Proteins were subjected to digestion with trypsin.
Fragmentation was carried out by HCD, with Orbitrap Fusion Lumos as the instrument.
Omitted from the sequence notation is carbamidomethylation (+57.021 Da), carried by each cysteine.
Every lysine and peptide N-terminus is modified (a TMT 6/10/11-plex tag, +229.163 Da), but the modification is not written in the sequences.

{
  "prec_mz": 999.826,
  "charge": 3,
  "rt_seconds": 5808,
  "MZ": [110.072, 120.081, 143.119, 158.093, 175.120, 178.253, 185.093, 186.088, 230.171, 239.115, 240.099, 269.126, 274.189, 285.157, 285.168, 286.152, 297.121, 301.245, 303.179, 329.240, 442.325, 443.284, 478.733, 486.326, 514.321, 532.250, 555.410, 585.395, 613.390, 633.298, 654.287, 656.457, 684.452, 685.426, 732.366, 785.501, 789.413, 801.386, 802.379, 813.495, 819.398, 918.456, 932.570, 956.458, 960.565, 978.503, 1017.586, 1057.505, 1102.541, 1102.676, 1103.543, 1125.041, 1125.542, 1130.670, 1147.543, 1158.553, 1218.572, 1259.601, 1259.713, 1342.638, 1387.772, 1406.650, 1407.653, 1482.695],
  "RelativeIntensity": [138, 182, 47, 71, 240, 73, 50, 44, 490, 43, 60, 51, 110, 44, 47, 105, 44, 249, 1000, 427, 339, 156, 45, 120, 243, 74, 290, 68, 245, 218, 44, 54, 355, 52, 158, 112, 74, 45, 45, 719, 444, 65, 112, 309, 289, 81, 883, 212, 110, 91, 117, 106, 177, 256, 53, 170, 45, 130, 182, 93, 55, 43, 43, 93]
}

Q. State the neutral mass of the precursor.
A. Computed: 2996.456 Da. Method: (m/z − 1.00728) × 3.

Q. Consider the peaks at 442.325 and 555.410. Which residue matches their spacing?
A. The residue matching the gap of 113.085 is leucine or isoleucine (L/I), residue mass 113.084.

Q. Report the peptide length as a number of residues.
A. Its length is 24 residues.

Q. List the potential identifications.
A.
- VLLEEFGIEQGM[Oxidation]M[Oxidation]TTTHSVTNDQR | 0.99

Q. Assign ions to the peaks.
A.
303.179	y2
1017.586	b7
813.495	b5
230.171	tag ion
819.398	y7
329.240	b1
684.452	b4
442.325	b2
956.458	y8
555.410	b3
960.565	b6
1130.670	b8
301.245	a1
175.120	y1
633.298	y5
1057.505	y9
1259.713	b9
120.081	immonium F
1125.542	b18-NH3(2+) 13C
1158.553	y10
732.366	y6
110.072	immonium H
1259.601	y11
785.501	a5
932.570	a6
1125.041	b18-NH3(2+)
286.152	y2-NH3
1342.638	y12-CH4SO
1102.676	a8
532.250	y4
158.093	y1-NH3
1387.772	b10
656.457	a4
285.168	y2-H2O
801.386	y7-H2O
478.733	y8(2+)
802.379	y7-NH3
186.088	internal QG
1407.653	y12 13C
239.115	internal TH
1406.650	y12

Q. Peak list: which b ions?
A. b1, b2, b3, b4, b5, b6, b7, b8, b9 and b10.

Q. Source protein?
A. Glyceraldehyde-3-phosphate dehydrogenase (Dhaf_2756, B8FWG9), residues 164 to 187.